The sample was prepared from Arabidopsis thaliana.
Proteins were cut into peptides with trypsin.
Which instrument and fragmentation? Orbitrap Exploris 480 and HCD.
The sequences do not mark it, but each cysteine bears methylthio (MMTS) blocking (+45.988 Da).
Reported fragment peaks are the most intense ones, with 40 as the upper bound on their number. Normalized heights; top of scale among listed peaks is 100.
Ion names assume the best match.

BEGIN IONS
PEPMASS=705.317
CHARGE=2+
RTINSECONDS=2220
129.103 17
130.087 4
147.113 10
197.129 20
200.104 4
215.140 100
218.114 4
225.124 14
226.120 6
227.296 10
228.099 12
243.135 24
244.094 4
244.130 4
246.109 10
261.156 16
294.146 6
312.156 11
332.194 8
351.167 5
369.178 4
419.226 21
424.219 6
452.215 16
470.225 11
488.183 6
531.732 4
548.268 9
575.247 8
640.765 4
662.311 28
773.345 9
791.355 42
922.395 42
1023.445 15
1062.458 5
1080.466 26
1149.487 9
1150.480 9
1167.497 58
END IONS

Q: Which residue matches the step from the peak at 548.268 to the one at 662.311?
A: Observed 114.043, residue mass 114.043, matched to asparagine (N).

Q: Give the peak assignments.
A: [(147.113, "y1 +K"), (261.156, "y2 +N"), (332.194, "y3 +A"), (419.226, "y4 +S"), (548.268, "y5 +E"), (662.311, "y6 +N"), (791.355, "y7 +E"), (922.395, "y8 +M"), (1023.445, "y9 +T"), (1080.466, "y10 +G"), (1167.497, "y11 +S"), (243.135, "b2 +EL"), (129.103, "y1-18"), (130.087, "y1-17"), (244.130, "y2-17"), (773.345, "y7-18"), (1062.458, "y10-18"), (531.732, "y10-18(2+)"), (1150.480, "y11-17"), (575.247, "y11-18(2+)"), (225.124, "b2-18"), (312.156, "b3-18"), (369.178, "b4-18"), (470.225, "b5-18"), (215.140, "a2"), (228.099, "int(SGT-18)"), (244.094, "int(EN)"), (246.109, "int(SGT)")]

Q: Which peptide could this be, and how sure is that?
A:
1. ELSGTMENESANK, very strong, 99%

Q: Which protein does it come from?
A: N-lysine methyltransferase (At1g78150, F4IA48), residues 161 to 173; it is shared, with other genes numbering 1.

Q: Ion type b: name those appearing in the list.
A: b2.